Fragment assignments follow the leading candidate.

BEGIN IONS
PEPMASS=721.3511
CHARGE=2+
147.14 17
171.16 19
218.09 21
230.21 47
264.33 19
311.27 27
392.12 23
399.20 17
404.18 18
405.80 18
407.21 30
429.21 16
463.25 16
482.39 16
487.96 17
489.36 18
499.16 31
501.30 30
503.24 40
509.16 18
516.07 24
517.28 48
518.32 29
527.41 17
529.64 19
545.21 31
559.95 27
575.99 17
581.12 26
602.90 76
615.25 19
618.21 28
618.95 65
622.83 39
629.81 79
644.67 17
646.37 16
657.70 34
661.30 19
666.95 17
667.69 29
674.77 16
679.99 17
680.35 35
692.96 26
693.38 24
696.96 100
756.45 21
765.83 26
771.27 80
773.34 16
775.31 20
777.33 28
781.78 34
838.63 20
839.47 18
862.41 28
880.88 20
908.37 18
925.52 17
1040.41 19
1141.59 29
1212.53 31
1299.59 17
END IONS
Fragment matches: 147.14 -> y1, 230.21 -> b2, 407.21 -> y3, 463.25 -> y8(2+), 489.36 -> a5, 499.16 -> b5-18, 517.28 -> b5, 661.30 -> b7, 781.78 -> y6, 838.63 -> y7, 925.52 -> y8, 1040.41 -> y9, 1141.59 -> y10, 1212.53 -> y11
Putative peptide: TQATDSGFVQPYK [99%]
Modified residues: none | Chemical formula: C64H96N16O22 | Monoisotopic mass: 1440.6885 Da | Precursor error: -0.6 ppm | Share of listed intensity explained: 21% | Backbone bonds with an ion: 8 of 12 | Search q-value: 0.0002 | From protein: Photosystem I reaction center subunit XI (psaL, Q116L4) | Species: Trichodesmium erythraeum | Neutral mass: 1440.688 Da | Order not shown by the fragments: T1-Q2, F8-Q10, P11-Y12

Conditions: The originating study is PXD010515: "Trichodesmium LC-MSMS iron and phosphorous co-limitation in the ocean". The sample derives from Trichodesmium erythraeum IMS101. The sample: strain: IMS101. The proteins underwent trypsin digestion. Acquisition was done on Orbitrap Fusion. Fragment masses are of low resolution, good to about 0.5 m/z.